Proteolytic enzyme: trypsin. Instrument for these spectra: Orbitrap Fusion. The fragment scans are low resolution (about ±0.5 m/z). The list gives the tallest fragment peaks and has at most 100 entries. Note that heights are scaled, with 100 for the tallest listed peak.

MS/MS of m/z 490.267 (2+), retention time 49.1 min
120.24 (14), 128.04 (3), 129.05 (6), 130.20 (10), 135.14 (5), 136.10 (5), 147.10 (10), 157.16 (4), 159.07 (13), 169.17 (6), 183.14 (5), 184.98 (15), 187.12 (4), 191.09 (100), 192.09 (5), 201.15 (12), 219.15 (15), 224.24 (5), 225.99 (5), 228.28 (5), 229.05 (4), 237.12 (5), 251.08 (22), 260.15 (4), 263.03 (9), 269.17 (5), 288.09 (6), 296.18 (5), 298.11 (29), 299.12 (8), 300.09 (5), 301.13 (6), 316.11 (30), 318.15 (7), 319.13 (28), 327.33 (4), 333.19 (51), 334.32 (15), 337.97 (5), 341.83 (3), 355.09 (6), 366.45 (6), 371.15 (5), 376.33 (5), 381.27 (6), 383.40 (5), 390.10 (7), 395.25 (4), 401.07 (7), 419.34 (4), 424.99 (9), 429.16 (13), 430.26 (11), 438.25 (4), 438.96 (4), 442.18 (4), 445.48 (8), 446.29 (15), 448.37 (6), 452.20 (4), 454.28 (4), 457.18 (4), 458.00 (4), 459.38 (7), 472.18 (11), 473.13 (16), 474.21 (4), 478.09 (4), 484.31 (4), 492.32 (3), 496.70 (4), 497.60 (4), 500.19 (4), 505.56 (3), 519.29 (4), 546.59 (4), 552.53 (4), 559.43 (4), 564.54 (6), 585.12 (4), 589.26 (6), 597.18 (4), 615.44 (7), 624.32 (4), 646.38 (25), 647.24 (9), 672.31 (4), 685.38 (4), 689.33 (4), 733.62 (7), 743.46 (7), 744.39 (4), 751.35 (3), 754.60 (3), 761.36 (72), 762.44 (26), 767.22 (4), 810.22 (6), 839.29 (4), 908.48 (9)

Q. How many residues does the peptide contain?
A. 8 residues in total.

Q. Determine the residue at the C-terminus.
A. K = lysine.

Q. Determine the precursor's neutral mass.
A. (m/z − 1.00728) × 2 = 978.519 Da.

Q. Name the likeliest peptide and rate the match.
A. AFDSLLWK - confident

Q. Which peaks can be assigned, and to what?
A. 120.24 imm. F; 129.05 y1-18; 147.10 y1; 159.07 imm. W; 191.09 a2; 201.15 b2-18; 219.15 b2; 316.11 b3-18; 333.19 y2; 429.16 y3-17; 446.29 y3; 559.43 y4; 646.38 y5; 761.36 y6; 762.44 y6 M+1; 908.48 y7

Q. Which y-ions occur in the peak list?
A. y1, y2, y3, y4, y5, y6 and y7.